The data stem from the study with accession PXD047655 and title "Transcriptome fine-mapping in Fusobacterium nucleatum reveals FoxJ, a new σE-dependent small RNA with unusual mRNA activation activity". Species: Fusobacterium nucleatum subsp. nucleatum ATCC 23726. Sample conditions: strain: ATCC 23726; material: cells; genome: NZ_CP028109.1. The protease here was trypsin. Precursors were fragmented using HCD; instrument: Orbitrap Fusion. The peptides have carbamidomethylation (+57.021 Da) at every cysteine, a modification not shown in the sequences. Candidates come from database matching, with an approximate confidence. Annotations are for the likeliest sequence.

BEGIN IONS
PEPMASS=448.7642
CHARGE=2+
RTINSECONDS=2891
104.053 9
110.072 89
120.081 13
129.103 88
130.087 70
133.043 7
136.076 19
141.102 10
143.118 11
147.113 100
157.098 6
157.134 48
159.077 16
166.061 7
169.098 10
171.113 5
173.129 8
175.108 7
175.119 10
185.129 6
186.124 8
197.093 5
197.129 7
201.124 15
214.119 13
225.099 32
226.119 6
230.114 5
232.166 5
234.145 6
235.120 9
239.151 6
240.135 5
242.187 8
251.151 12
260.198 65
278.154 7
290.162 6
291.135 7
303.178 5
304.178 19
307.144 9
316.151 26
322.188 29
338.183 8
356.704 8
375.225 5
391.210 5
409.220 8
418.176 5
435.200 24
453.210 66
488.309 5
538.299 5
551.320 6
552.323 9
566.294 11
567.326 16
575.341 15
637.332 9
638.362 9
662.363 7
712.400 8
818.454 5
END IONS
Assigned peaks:
mz,ion
147.113,y1 +K
260.198,y2 +I
375.225,y3 +D
488.309,y4 +L
575.341,y5 +S
712.400,y6 +H
356.704,y6^2
185.129,b2 +AL
322.188,b3 +H
409.220,b4 +S
637.332,b6 +LD
129.103,y1-H2O
130.087,y1-NH3
242.187,y2-H2O
304.178,b3-H2O
391.210,b4-H2O
157.134,a2
173.129,internal SL-CO
201.124,internal SL
225.099,internal HS
251.151,internal LH
316.151,internal SLD
338.183,internal LHS
453.210,internal HSLD
110.072,imm(H)
Peptide matches:
  ALHSLDIK - 99%
Theoretical neutral mass: 895.5127 Da
Precursor error: +1.3 ppm
Intensity explained: 69%
Bonds covered: 6 of 7
From protein: Formate acetyltransferase (pflB, D5RDZ7)
Position in protein: 501-508
Measured neutral mass: 895.514 Da
Residues the ladder does not order: A1-L2